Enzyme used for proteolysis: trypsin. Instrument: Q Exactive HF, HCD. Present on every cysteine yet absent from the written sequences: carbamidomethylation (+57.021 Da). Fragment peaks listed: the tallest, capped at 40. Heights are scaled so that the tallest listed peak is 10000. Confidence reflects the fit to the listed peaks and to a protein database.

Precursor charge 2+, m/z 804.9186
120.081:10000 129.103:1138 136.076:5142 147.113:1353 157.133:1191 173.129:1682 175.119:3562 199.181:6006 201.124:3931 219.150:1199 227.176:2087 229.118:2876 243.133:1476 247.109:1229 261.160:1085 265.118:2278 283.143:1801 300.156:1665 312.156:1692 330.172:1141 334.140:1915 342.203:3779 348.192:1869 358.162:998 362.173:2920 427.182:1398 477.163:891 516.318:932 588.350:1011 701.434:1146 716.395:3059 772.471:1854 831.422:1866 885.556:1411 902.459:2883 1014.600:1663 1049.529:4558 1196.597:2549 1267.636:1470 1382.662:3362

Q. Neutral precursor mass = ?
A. With 1.00728 as the proton mass, (m/z − 1.00728) × 2 = 1607.823 Da.

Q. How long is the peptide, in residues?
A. Its length is 14 residues.

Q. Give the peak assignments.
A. 175.119: y1+ | 516.318: y4+ | 716.395: y6+ | 831.422: y7+ | 902.459: y8+ | 1049.529: y9+ | 1196.597: y10+ | 1267.636: y11+ | 1382.662: y12+ | 227.176: b2+ | 342.203: b3+ | 199.181: a2+ | 201.124: internal ID-CO | 229.118: internal ID | 243.133: internal LE | 300.156: internal IDA | 334.140: internal DAF | 120.081: F immonium

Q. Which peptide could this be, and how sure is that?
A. IIDAFFADAEVLER
P(correct): 99%